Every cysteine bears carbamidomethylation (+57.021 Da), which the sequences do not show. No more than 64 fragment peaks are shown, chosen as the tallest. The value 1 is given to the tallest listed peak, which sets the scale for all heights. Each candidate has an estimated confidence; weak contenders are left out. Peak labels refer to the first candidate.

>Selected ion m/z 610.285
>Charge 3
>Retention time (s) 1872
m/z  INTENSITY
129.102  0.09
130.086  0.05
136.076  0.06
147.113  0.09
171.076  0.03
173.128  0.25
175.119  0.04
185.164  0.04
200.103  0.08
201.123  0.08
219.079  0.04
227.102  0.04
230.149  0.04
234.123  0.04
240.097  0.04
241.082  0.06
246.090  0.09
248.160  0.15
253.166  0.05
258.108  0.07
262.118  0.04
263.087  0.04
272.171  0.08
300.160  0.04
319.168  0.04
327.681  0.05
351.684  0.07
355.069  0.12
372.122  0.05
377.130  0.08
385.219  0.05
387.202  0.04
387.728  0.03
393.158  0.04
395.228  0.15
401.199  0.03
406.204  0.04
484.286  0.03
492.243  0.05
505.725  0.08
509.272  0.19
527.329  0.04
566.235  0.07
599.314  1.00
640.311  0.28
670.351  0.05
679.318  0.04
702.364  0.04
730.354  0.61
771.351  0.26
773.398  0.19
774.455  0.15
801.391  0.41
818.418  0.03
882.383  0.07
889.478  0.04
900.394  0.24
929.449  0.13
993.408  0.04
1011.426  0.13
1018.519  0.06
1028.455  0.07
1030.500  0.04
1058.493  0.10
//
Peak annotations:
y1 +K	147.113
y2 +T	248.160
y3 +F	395.228
y4 +N	509.272
y5 +M	640.311
y6 +M	771.351
y7 +E	900.394
y8 +Q	1028.455
b3 +IRD	385.219
b4 +V	484.286
b5 +D	599.314
b5++	300.160
b6 +M	730.354
b7 +A	801.391
b7++	401.199
b8 +Q	929.449
b9 +E	1058.493
y1-H2O	129.102
y1-NH3	130.086
y2-H2O	230.149
y4-NH3	492.243
y7-H2O	882.383
y8-NH3	1011.426
y8-H2O++	505.725
b2-NH3	253.166
a6	702.364
a7	773.398
a9	1030.500
int. AQ	200.103
int. NF-CO	234.123
int. QE-H2O	240.097
int. MN	246.090
int. QE	258.108
int. NF	262.118
int. MM	263.087
int. MMN	377.130
int. MNF	393.158
Rank 1: IRDVDMAQEMMNFTK
Estimated confidence: 99%
Theoretical neutral mass: 1827.8318 Da
Explained intensity: 76%
Cleavages seen: 12 of 14
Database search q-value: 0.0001
Measured neutral mass: 1827.833 Da
Order not fixed by the main ion series: I1-D3

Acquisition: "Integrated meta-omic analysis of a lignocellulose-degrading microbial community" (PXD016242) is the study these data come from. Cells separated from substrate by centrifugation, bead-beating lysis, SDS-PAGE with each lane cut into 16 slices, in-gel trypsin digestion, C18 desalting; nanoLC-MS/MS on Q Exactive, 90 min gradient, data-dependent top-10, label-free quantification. Conditions of this sample: organism: SEM1b microbial consortium (Ruminiclostridium thermocellum, Coprothermobacter proteolyticus, Methanothermobacter thermautotrophicus and others); material: cells from culture; medium: spruce cellulose medium; time: 13 h. Enzymatic digestion was performed using trypsin. The fragmentation method was HCD, and the measurements were made on Q Exactive.